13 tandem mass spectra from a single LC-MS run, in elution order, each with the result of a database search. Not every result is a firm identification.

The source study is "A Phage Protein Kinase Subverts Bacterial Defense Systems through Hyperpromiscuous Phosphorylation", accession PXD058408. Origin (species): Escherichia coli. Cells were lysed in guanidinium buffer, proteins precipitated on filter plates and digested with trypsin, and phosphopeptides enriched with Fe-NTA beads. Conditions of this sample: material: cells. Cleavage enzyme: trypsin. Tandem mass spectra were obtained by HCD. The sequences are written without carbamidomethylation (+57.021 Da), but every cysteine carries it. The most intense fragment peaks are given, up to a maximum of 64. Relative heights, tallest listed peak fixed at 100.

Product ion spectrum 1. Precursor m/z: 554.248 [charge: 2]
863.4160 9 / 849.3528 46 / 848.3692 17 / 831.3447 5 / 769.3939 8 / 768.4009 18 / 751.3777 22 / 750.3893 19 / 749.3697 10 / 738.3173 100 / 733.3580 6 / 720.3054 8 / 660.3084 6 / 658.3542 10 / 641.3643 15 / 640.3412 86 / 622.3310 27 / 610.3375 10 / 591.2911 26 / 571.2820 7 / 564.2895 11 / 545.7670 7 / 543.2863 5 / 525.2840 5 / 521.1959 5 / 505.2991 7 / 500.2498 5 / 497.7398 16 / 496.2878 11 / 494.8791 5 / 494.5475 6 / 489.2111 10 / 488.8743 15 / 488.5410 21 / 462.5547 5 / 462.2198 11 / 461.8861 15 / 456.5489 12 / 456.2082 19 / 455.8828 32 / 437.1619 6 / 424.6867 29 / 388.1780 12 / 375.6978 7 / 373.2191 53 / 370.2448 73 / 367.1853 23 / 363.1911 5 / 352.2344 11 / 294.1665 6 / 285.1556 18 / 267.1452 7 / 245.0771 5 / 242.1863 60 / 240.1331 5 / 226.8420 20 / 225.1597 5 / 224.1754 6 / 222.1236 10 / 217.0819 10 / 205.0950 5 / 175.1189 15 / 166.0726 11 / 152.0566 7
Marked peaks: 175.1189 = y1 | 564.2895 = y4 | 749.3697 = y6 | 863.4160 = y7 | 245.0771 = b2 | 217.0819 = a2
Proposed peptide: DENGQFQNR
Match probability: 90%
Runners-up: none close
PTMs: none; Matched intensity: 6%; Organism: Escherichia coli

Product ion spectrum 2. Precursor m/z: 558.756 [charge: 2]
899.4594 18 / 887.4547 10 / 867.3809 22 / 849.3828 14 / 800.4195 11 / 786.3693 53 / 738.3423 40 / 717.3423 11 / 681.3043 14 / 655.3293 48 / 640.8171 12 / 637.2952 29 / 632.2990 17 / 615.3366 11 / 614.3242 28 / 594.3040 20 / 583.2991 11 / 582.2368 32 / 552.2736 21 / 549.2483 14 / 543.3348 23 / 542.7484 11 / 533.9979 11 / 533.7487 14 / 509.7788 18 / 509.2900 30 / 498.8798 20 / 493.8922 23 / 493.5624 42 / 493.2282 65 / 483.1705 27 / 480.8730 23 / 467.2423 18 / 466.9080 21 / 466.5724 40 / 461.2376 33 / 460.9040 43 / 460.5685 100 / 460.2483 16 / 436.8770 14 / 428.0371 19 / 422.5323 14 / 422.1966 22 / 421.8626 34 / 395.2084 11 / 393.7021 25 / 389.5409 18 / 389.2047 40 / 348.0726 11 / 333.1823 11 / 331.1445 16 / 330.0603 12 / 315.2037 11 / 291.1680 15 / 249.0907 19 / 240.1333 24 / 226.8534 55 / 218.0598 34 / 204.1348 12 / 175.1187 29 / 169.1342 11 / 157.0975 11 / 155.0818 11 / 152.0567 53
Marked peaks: 175.1187 = y1 | 655.3293 = y6 | 786.3693 = y7 | 899.4594 = y8 | 218.0598 = b2 | 331.1445 = b3
Proposed peptide: GCIMGSAHQR
Match probability: 90%
Runners-up: none close
PTMs: only the fixed ones; Matched intensity: 13%; Organism: Escherichia coli

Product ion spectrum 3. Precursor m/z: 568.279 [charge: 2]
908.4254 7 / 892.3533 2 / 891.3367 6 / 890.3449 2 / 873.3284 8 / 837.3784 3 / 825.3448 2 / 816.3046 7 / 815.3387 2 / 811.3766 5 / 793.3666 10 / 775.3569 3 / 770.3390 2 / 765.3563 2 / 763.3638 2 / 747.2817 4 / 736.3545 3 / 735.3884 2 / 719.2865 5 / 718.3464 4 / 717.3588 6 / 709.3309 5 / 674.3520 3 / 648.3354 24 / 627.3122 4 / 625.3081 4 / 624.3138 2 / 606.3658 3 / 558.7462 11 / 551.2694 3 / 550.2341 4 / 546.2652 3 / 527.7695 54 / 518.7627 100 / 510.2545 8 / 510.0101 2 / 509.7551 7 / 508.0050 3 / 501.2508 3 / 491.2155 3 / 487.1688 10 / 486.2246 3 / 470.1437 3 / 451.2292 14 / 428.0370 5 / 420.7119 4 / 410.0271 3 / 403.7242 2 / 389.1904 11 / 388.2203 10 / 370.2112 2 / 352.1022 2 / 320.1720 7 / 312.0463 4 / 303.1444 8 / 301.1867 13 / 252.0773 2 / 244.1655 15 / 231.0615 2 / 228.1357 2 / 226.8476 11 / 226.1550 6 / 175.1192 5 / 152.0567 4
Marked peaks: 175.1192 = y1 | 546.2652 = y5 | 709.3309 = y6 | 837.3784 = y7 | 908.4254 = y8 | 228.1357 = b2 | 718.3464 = b6
Proposed peptide: INAQYQGADR
Match probability: 90%
Runners-up: none close
PTMs: none; Matched intensity: 6%; Organism: Escherichia coli

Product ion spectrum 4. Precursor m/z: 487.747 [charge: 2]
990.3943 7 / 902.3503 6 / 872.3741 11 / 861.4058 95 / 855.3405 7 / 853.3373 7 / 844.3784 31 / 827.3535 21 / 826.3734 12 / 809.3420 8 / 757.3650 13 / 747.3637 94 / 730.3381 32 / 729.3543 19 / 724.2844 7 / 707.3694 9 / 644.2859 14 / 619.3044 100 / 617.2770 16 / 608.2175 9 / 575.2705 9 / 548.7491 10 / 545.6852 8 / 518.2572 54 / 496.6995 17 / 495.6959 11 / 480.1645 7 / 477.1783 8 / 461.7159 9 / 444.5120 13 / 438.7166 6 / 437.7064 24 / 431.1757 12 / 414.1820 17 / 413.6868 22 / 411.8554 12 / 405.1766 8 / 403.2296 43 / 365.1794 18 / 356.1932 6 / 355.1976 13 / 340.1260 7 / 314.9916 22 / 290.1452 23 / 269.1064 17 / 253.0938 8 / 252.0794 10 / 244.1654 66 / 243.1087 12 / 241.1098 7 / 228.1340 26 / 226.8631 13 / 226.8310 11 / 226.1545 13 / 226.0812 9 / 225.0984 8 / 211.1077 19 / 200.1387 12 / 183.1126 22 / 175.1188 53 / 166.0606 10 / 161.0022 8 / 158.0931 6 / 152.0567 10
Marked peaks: 175.1188 = y1 | 290.1452 = y2 | 403.2296 = y3 | 518.2572 = y4 | 619.3044 = y5 | 747.3637 = y6 | 861.4058 = y7 | 228.1340 = b2 | 356.1932 = b3 | 158.0931 = y1-NH3 | 729.3543 = y6-H2O | 730.3381 = y6-NH3 | 365.1794 = y6-H2O^2 | 844.3784 = y7-NH3 | 211.1077 = b2-NH3 | 200.1387 = a2 | 243.1087 = internal NQ
Proposed peptide: INQTDIDR
Match probability: 99%
Runners-up: none close
PTMs: none; Matched intensity: 52%; Organism: Escherichia coli

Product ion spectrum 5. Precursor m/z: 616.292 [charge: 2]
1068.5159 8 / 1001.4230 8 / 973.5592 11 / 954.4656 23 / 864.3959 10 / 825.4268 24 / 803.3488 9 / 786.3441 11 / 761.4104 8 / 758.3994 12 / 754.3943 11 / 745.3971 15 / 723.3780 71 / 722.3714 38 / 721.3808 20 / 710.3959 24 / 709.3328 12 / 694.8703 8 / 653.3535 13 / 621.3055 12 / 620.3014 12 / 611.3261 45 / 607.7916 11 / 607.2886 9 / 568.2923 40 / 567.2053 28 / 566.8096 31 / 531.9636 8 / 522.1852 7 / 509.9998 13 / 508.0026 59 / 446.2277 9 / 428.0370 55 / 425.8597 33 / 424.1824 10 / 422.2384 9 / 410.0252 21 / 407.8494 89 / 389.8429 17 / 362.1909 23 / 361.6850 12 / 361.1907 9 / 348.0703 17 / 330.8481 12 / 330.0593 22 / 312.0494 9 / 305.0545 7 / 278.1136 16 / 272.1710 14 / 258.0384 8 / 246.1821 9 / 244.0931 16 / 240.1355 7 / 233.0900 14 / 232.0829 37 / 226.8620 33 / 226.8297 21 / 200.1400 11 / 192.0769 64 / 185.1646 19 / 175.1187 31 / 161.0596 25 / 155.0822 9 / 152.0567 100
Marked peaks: 175.1187 = y1 | 611.3261 = y5 | 710.3959 = y6 | 825.4268 = y7 | 954.4656 = y8 | 1068.5159 = y9 | 278.1136 = b2 | 522.1852 = b4 | 607.2886 = prec-H2O^2 | 607.7916 = prec-H2O^2 iso1
Proposed peptide: YNEDVGELHR
Match probability: 90%
Runners-up: none close
PTMs: none; Matched intensity: 14%; Organism: Escherichia coli

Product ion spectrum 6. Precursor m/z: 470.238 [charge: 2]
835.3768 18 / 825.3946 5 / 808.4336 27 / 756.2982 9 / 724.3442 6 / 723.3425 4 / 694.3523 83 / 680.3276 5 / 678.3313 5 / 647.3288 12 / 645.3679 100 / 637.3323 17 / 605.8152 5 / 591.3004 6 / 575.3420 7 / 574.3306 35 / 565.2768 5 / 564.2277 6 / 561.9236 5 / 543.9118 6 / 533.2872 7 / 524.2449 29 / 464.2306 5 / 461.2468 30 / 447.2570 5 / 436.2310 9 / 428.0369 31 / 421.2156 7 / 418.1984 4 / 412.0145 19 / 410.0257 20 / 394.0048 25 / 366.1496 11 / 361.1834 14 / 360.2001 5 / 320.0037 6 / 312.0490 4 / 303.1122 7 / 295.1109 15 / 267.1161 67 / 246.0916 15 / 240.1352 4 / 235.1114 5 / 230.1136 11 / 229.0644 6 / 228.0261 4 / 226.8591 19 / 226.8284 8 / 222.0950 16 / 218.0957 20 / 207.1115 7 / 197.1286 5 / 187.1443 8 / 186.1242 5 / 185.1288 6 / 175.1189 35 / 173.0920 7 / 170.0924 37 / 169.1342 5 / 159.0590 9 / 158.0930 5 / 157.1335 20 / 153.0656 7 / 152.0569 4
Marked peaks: 175.1189 = y1 | 360.2001 = y3 | 461.2468 = y4 | 574.3306 = y5 | 645.3679 = y6 | 808.4336 = y7 | 295.1109 = b2 | 366.1496 = b3 | 158.0930 = y1-NH3 | 267.1161 = a2
Proposed peptide: MYALTQGR
Match probability: 99%
Runners-up: none close
PTMs: none; Matched intensity: 35%; Organism: Escherichia coli

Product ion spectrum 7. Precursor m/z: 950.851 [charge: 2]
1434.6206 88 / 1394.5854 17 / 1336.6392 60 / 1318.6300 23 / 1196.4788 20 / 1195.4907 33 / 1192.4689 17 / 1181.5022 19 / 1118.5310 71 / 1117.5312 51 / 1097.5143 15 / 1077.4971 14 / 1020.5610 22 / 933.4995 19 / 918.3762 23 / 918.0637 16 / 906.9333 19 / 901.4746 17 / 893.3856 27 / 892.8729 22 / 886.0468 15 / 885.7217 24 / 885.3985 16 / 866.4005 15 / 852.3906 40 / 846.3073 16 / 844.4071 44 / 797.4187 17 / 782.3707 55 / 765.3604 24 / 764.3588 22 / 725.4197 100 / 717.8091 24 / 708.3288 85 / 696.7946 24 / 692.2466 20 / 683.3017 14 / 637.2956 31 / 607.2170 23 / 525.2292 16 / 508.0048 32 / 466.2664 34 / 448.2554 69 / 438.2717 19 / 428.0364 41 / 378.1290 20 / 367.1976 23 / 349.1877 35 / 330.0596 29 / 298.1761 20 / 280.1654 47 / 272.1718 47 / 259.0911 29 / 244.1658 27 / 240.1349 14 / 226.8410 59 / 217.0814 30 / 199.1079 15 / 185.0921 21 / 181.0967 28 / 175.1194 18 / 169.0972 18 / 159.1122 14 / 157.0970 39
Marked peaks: 607.2170 = y6 | 378.1290 = b3 | 692.2466 = b6 | 259.0911 = y2-H2O
Proposed peptide: DDFANETADDAEAGDSEE
Match probability: 60%
Runners-up: none close

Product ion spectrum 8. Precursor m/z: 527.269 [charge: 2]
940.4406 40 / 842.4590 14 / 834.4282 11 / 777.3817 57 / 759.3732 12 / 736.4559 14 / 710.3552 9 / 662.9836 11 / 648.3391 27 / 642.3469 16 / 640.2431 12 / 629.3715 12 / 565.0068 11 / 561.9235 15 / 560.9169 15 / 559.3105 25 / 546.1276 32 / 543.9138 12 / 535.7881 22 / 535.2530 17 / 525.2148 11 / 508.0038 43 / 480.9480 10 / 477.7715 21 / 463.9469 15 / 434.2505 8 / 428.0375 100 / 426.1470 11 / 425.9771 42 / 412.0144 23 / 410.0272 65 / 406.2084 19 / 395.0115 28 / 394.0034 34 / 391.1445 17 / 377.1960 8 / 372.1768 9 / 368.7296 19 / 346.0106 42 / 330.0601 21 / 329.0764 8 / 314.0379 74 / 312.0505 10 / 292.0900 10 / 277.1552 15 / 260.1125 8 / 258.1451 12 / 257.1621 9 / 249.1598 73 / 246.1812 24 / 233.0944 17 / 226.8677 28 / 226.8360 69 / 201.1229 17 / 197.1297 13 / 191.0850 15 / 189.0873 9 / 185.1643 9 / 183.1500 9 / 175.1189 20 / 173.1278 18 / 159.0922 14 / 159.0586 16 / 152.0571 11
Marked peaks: 406.2084 = y3 | 535.2530 = y4 | 648.3391 = y5 | 777.3817 = y6 | 940.4406 = y7 | 277.1552 = b2 | 257.1621 = y2-H2O | 258.1451 = y2-NH3 | 759.3732 = y6-H2O | 249.1598 = a2
Proposed peptide: LYELEMQK
Match probability: 99%
Runners-up: none close
PTMs: none; Matched intensity: 20%; Organism: Escherichia coli

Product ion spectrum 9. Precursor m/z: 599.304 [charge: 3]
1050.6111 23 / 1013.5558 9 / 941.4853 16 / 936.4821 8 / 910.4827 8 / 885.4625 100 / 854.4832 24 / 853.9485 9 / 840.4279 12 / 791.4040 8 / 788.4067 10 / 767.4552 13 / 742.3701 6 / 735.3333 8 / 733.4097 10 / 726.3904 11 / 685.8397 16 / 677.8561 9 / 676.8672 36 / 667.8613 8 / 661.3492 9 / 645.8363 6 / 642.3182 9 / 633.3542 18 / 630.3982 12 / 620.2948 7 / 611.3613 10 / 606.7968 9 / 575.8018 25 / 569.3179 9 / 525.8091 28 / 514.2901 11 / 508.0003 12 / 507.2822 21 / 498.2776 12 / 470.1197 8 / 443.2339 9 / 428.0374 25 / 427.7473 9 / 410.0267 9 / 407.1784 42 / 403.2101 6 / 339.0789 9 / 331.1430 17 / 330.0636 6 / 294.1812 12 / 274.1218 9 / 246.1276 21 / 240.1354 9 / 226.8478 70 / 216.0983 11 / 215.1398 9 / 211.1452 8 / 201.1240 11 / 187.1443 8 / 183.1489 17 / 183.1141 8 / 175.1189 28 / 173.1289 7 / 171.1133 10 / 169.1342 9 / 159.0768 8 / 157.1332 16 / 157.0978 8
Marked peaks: 175.1189 = y1 | 498.2776 = y4 | 611.3613 = y5 | 726.3904 = y6 | 840.4279 = y7 | 941.4853 = y8 | 606.7968 = y11^2 | 642.3182 = y12^2 | 685.8397 = y13^2 | 742.3701 = y14^2 | 216.0983 = b3
Proposed peptide: GASPLSAGDVTNDLSHVR
Match probability: 90%
Runners-up: none close
PTMs: none; Matched intensity: 15%; Organism: Escherichia coli

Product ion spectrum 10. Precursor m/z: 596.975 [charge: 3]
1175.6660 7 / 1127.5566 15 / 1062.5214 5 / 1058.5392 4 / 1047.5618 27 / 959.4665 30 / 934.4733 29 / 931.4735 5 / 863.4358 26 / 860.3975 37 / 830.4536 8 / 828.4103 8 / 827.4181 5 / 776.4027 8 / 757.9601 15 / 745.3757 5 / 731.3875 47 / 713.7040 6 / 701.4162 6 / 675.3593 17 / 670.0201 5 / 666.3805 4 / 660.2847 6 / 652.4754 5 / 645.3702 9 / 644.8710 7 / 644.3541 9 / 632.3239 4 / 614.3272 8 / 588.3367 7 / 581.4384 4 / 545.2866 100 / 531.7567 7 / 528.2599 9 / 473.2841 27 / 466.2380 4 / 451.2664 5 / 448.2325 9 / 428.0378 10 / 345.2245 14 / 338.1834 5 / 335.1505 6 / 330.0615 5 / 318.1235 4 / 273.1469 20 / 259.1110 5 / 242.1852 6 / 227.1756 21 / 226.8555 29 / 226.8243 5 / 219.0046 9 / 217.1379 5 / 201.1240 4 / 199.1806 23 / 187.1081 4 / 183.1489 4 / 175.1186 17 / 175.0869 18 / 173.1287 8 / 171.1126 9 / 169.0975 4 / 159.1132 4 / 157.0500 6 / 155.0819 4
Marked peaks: 175.1186 = y1 | 335.1505 = y2 | 448.2325 = y3 | 545.2866 = y4 | 273.1469 = y4^2 | 644.3541 = y5 | 731.3875 = y6 | 830.4536 = y7 | 201.1240 = b2 | 451.2664 = b4 | 614.3272 = b5 | 745.3757 = b6 | 860.3975 = b7 | 959.4665 = b8 | 1058.5392 = b9 | 318.1235 = y2-NH3 | 528.2599 = y4-NH3 | 1127.5566 = b10-H2O | 173.1287 = a2 | 931.4735 = a8 | 159.1132 = internal VS-CO | 169.0975 = internal VS-H2O | 187.1081 = internal VS
Proposed peptide: TVLHYMDVVSVPLCR
Match probability: 99%
Runners-up: none close
PTMs: only the fixed ones; Matched intensity: 46%; Organism: Escherichia coli

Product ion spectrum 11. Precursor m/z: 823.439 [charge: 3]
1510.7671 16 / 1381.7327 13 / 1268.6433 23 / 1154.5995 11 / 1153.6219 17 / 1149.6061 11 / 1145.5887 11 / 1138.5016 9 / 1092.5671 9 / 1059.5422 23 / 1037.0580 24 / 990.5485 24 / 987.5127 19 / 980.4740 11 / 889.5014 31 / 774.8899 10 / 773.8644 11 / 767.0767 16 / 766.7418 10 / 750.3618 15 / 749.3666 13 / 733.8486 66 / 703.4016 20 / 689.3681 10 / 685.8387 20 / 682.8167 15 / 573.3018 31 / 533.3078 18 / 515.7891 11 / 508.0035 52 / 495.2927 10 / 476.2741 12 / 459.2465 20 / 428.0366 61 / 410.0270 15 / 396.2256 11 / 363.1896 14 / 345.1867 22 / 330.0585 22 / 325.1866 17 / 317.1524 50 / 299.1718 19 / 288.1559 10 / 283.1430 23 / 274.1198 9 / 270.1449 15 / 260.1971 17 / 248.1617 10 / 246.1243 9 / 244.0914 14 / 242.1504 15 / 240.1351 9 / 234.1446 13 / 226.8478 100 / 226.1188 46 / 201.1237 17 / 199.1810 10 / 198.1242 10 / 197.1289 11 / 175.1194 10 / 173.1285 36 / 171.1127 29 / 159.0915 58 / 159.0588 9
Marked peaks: 234.1446 = y2 | 363.1896 = y3 | 476.2741 = y4 | 703.4016 = y6 | 889.5014 = y8 | 990.5485 = y9 | 1153.6219 = y10 | 1268.6433 = y11 | 1381.7327 = y12 | 1510.7671 = y13 | 987.5127 = y18^2 | 1037.0580 = y19^2 | 1149.6061 = y21^2 | 766.7418 = y21^3 | 171.1127 = b2 | 396.2256 = b4 | 495.2927 = b5 | 459.2465 = y4-NH3 | 1092.5671 = y20-NH3^2 | 270.1449 = internal TSV-H2O | 288.1559 = internal TSV | 299.1718 = internal QVA | 325.1866 = internal PQV | 767.0767 = y21^3 iso1
Proposed peptide: GLPQVAVGHVELDYTSVNLIESK
Match probability: 99%
Runners-up: none close
PTMs: none; Matched intensity: 30%; Organism: Escherichia coli

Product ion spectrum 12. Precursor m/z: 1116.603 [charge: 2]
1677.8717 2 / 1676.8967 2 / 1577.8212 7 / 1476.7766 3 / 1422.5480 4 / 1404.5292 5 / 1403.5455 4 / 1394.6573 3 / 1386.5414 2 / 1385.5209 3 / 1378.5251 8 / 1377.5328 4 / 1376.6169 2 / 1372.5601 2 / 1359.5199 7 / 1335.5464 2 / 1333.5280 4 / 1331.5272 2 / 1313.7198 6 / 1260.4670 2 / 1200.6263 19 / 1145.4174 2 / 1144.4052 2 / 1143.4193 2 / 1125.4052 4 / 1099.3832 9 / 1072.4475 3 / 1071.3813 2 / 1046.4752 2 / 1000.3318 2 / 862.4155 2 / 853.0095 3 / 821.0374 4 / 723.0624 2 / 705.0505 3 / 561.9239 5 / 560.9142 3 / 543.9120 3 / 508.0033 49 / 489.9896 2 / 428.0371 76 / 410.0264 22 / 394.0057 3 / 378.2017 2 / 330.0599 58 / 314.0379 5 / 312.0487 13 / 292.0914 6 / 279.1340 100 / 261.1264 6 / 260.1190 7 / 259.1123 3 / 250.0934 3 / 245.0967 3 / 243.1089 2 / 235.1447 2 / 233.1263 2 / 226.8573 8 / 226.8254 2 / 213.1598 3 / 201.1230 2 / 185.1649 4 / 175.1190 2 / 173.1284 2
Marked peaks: 175.1190 = y1 | 1200.6263 = y11 | 1313.7198 = y12 | 1476.7766 = y13 | 1577.8212 = y14 | 1676.8967 = y15 | 201.1230 = b2 | 173.1284 = a2
Proposed peptide: TVINQVTYLPIASEVTDVNR
Match probability: 90%
Runners-up: none close
PTMs: none; Matched intensity: 8%; Organism: Escherichia coli

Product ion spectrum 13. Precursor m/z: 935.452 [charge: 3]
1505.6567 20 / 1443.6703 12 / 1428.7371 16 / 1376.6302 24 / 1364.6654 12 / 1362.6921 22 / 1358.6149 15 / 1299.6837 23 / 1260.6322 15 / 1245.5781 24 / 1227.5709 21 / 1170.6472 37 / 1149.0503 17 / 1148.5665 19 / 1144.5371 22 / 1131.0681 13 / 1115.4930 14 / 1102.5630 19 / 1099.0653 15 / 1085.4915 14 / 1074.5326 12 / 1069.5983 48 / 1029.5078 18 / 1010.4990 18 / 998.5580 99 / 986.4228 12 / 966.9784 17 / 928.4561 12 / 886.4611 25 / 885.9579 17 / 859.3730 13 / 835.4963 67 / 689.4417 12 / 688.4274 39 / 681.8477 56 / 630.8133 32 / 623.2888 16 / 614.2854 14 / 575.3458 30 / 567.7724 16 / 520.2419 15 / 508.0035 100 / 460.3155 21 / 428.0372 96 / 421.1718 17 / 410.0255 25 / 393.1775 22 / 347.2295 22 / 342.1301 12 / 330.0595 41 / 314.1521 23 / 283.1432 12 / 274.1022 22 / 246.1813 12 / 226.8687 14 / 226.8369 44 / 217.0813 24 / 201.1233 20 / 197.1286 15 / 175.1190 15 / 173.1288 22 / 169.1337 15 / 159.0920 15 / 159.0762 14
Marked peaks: 246.1813 = y2 | 347.2295 = y3 | 460.3155 = y4 | 575.3458 = y5 | 688.4274 = y6 | 835.4963 = y7 | 998.5580 = y8 | 1069.5983 = y9 | 1170.6472 = y10 | 1299.6837 = y11 | 1428.7371 = y12 | 217.0813 = b2 | 274.1022 = b3 | 421.1718 = b4 | 520.2419 = b5 | 928.4561 = b9 | 1029.5078 = b10 | 1144.5371 = b11 | 1245.5781 = b12 | 623.2888 = b12^2 | 1376.6302 = b13 | 1505.6567 = b14 | 1115.4930 = b20^2 | 1227.5709 = b12-H2O | 614.2854 = b12-H2O^2 | 1358.6149 = b13-H2O | 859.3730 = b16-H2O^2 | 393.1775 = a4 | 159.0762 = internal GT | 173.1288 = internal TV-CO | 201.1233 = internal TV
Proposed peptide: TDGFVITHGTDTMEETAYFLDLTVK
Match probability: 99%
Runners-up: none close
PTMs: none; Matched intensity: 49%; Organism: Escherichia coli